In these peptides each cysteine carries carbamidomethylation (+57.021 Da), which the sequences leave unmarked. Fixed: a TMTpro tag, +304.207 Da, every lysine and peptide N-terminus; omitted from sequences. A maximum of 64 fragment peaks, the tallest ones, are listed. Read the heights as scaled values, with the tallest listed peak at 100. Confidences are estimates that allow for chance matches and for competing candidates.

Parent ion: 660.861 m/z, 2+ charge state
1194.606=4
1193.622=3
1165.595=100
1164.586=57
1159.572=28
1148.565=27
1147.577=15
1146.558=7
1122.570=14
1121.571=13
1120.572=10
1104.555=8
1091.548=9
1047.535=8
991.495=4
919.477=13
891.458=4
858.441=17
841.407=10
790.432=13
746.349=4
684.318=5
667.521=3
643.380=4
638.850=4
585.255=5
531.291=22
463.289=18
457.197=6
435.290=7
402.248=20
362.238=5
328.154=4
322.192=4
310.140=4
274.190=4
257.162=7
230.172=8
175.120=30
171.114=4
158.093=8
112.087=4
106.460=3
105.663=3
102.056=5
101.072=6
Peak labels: y1 175.120, y2 274.190, y3 402.248, y4 531.291, y7 858.441, b1 362.238, b2 463.289, b5 790.432, b6 919.477, b7 1047.535, y1-NH3 158.093, y2-NH3 257.162, y7-NH3 841.407, b4-H2O 643.380, a2 435.290, int. PTE-H2O 310.140, int. PTE 328.154, int. PTEE 457.197, int. PTEEQ 585.255, immonium Q 101.072, immonium E 102.056, immonium R-NH3 112.087
Candidates, best first:
- GTPTEEQVR, probability 99%
Explained intensity: 39%
Cleavages seen: 6 of 8
Observed mass: 1319.707 Da
Stretches of unproven order: P3-E5

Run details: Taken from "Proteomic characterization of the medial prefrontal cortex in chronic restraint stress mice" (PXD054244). Sampled organism(s): Mus musculus. Experimental condition: material: medial prefrontal cortex. Protease for the digest: trypsin. The mass spectrometer used for acquisition was Orbitrap Fusion Lumos.